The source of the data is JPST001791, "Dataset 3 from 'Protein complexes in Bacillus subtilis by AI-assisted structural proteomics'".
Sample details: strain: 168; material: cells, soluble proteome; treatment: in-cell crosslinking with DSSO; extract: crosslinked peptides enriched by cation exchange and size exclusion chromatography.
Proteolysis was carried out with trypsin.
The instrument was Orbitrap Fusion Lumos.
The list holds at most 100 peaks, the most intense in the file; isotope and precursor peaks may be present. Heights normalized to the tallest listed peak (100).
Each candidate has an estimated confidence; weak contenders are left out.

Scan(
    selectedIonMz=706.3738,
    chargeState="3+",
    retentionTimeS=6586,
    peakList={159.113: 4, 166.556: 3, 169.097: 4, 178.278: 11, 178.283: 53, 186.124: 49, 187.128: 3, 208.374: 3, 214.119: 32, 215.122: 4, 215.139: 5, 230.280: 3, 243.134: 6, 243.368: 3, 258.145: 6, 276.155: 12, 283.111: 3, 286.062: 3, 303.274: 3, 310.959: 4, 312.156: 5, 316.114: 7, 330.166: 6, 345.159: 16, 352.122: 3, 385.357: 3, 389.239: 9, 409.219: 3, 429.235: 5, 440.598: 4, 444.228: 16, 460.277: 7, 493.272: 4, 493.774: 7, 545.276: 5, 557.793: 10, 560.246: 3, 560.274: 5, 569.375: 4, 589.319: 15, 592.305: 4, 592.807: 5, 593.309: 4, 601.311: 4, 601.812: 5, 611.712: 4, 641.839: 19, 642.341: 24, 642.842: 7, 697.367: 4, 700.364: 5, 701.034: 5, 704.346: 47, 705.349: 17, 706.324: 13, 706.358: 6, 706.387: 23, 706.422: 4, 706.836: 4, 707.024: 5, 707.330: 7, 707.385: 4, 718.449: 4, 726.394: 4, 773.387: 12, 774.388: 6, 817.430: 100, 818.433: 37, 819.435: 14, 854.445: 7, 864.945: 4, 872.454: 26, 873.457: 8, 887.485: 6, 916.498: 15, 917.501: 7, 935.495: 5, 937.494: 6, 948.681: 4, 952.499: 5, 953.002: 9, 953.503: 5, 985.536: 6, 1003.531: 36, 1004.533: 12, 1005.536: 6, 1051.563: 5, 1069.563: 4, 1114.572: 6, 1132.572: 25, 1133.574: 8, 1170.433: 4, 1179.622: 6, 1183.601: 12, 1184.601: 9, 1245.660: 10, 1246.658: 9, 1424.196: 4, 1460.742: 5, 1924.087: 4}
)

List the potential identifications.
NVMVTLDVLESVIDEAIEK, probability 0.99

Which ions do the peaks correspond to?
186.124 -> a2+, 187.128 -> a2+ isotope, 214.119 -> b2+, 215.122 -> b2+ isotope, 215.139 -> TL internal, 243.134 -> LE internal, 258.145 -> y2-H2O+, 276.155 -> y2+, 312.156 -> TLD-H2O internal, 316.114 -> DEA internal, 330.166 -> TLD internal, 345.159 -> b3+, 389.239 -> y3+, 409.219 -> y7++, 429.235 -> VTLD internal, 444.228 -> b4+, 460.277 -> y4+, 545.276 -> b5+, 589.319 -> y5+, 700.364 -> parent-H2O+++, 704.346 -> y6+, 705.349 -> y6+ isotope, 706.358 -> y6+ 2nd isotope, 773.387 -> b7+, 774.388 -> b7+ isotope, 817.430 -> y7+, 818.433 -> y7+ isotope, 819.435 -> y7+ 2nd isotope, 854.445 -> b8-H2O+, 872.454 -> b8+, 873.457 -> b8+ isotope, 916.498 -> y8+, 917.501 -> y8+ isotope, 952.499 -> y17++, 953.002 -> y17++ isotope, 953.503 -> y17++ 2nd isotope, 985.536 -> b9+, 1003.531 -> y9+, 1004.533 -> y9+ isotope, 1005.536 -> y9+ 2nd isotope, 1114.572 -> b10+, 1132.572 -> y10+, 1133.574 -> y10+ isotope, 1183.601 -> b11-H2O+, 1184.601 -> b11-H2O+ isotope, 1245.660 -> y11+, 1246.658 -> y11+ isotope